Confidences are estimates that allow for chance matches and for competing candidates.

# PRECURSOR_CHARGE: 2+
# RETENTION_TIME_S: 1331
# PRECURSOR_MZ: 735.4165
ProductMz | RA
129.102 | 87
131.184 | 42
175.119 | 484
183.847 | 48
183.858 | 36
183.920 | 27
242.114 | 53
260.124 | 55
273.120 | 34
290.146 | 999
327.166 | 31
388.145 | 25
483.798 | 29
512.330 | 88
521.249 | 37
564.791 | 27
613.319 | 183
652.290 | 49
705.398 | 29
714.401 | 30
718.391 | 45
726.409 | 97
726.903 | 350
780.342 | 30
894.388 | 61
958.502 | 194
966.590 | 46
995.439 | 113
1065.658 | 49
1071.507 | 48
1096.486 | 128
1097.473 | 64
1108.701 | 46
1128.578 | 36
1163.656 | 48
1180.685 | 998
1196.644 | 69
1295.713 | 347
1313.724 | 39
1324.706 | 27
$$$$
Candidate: KQVRPMLLVDDR (prob. 90%)
Modifications: none
Elemental formula: C63H112N20O18S
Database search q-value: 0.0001
Residues the ladder does not order: K1-R4, P5-L8
Annotated peaks: y1 = 175.119, y2-NH3 = 273.120, y2 = 290.146, y3-NH3 = 388.145, b8++ = 483.798, b4 = 512.330, parent-H2O++ = 726.409, parent-NH3++ = 726.903, y8 = 958.502, b8 = 966.590, b9 = 1065.658, b10-NH3 = 1163.656, b10 = 1180.685, y10-NH3 = 1196.644, b11 = 1295.713, y11-NH3 = 1324.706
Probable second peptide in the scan: TGTLTTNQMSVC[+57.0215]R, charge 2, m/z 734.85; its peaks: b3 = 260.124, y4 = 521.249, y5 = 652.290, y7 = 894.388, y8 = 995.439, y9 = 1096.486

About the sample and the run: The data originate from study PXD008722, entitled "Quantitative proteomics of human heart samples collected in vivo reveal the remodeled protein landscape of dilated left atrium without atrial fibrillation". The sample originates from Homo sapiens. Sample conditions: material: right atrium biopsy; clinical group: mitral valve regurgitation; fraction: 8. The enzyme used for digestion was trypsin. Fragmentation: HCD; instrument: Q Exactive.